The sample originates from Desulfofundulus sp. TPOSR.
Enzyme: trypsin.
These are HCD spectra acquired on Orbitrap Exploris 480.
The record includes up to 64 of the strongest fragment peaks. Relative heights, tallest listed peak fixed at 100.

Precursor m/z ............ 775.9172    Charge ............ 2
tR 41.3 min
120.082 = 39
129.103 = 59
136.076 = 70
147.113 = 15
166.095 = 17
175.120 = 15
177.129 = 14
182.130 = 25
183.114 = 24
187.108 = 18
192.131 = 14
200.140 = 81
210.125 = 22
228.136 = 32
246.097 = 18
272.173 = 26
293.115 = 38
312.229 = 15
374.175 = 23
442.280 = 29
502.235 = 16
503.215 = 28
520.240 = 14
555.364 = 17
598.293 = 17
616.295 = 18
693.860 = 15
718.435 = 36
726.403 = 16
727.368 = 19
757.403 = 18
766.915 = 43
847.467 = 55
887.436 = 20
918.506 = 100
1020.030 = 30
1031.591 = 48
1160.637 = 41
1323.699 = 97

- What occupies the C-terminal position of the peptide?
  R (arginine).

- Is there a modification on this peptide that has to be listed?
  No modifications to list.

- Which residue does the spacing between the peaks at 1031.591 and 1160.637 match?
  The gap is 129.046, which matches glutamate (E), residue mass 129.043.

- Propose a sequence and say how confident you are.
  1. QVYELAEYLGIPR [99%]

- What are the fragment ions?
  175.120 -> y1, 272.173 -> y2, 442.280 -> y4, 555.364 -> y5, 718.435 -> y6, 847.467 -> y7, 918.506 -> y8, 1031.591 -> y9, 1160.637 -> y10, 1323.699 -> y11, 228.136 -> b2, 520.240 -> b4, 210.125 -> b2-H2O, 374.175 -> b3-NH3, 502.235 -> b4-H2O, 503.215 -> b4-NH3, 616.295 -> b5-NH3, 200.140 -> a2, 766.915 -> p-H2O++, 293.115 -> internal YE, 136.076 -> imm(Y)

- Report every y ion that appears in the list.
  y1, y2, y4, y5, y6, y7, y8, y9, y10 and y11.

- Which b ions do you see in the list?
  b2 and b4.

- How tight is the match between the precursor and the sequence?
  That is an error of +3.7 ppm, since the calculated m/z is 775.9143.